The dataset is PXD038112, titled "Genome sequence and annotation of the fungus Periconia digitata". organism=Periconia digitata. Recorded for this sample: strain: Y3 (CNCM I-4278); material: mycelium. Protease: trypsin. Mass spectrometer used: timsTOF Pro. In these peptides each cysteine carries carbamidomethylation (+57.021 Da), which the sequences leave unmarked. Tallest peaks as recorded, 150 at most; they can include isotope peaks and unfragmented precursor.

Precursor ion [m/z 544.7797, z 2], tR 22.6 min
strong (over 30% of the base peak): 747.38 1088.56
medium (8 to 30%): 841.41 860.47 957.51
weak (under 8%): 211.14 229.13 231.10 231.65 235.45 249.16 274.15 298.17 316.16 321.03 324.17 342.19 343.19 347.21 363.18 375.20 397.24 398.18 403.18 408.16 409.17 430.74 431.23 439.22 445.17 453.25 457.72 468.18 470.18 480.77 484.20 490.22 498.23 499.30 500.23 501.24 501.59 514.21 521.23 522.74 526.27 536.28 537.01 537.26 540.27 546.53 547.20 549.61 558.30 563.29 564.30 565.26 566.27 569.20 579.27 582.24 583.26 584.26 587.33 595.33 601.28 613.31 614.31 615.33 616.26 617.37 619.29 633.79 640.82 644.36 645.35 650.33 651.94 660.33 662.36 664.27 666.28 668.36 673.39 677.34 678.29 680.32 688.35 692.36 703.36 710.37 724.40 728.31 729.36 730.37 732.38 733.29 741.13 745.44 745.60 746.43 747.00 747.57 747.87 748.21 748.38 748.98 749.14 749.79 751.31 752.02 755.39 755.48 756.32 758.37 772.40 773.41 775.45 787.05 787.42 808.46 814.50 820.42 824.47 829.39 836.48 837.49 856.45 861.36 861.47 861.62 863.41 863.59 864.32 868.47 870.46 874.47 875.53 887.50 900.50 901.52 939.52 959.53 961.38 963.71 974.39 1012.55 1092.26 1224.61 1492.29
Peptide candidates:
* MPLPSSIDTK, probability 0.99
Mods: none
Precursor mass error: -12.4 ppm
Matched intensity: 64%
Cleavages seen: 7 of 9
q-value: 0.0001
Source protein: Probable quinone oxidoreductase (PDIGIT_LOCUS1928, A0A9W4U4Y0)
Protein positions: 180-189
Taxon: Periconia digitata
Neutral mass: 1087.545 Da
Explained peaks: 324.17 b(3)-H2O, 342.19 b(3), 363.18 y(3), 403.18 SSID internal, 430.74 y(8)²⁺, 526.27 b(5), 601.28 PSSIDT internal, 650.33 y(6), 729.36 y(7)-H2O, 730.37 y(7)-H2O iso1, 747.38 y(7), 841.41 b(8), 860.47 y(8), 861.47 y(8) iso1, 939.52 y(9)-H2O, 957.51 y(9), 1088.56 prec